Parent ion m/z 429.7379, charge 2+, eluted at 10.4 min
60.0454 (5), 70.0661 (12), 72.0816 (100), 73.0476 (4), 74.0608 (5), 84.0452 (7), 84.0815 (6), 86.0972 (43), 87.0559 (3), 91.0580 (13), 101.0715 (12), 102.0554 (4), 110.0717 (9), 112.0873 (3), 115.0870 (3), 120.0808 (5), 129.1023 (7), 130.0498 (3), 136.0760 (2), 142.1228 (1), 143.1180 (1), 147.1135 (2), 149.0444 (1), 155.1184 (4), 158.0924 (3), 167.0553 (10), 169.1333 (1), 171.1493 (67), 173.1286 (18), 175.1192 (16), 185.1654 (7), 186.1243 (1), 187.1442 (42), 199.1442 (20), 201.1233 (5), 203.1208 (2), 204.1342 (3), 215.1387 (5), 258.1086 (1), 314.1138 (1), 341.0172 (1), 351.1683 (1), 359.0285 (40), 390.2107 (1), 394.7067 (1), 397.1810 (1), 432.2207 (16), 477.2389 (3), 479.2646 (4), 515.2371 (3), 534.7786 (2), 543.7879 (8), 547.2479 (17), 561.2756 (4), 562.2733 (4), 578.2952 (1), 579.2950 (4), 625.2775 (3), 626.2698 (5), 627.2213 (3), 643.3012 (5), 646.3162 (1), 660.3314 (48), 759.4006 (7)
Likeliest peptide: VVIDQER, very strong, 99%
Modifications: none
Molecular formula: C36H63N11O13
Monoisotopic mass: 857.4607 Da
Error: +0.7 ppm
Intensity explained: 57%
Bonds covered: 5 of 6
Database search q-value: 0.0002
Protein match: NADH dehydrogenase I, G subunit (MXAN_2728, Q1D8S8)
Protein positions: 129-135
Taxon: Myxococcus xanthus
Precursor neutral mass: 857.461 Da
Stretches of unproven order: Q5-E6
Ion assignments:
ion	m/z
imm. V	72.0816
imm. E-H2O	84.0452
imm. L/I	86.0972
imm. Q	101.0715
imm. E	102.0554
imm. R-NH3	112.0873
y1-NH3	158.0924
a2	171.1493
y1	175.1192
b2	199.1442
QE internal	258.1086
y3	432.2207
y4	547.2479
y5-NH3	643.3012
y5	660.3314
y6	759.4006

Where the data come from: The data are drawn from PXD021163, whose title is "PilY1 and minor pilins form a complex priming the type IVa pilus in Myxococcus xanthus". The sample was sourced from Myxococcus xanthus DK 1622. Conditions of this sample: strain: DK1622 derivative. The proteins had been digested by trypsin. Tandem mass spectra were obtained on Q Exactive.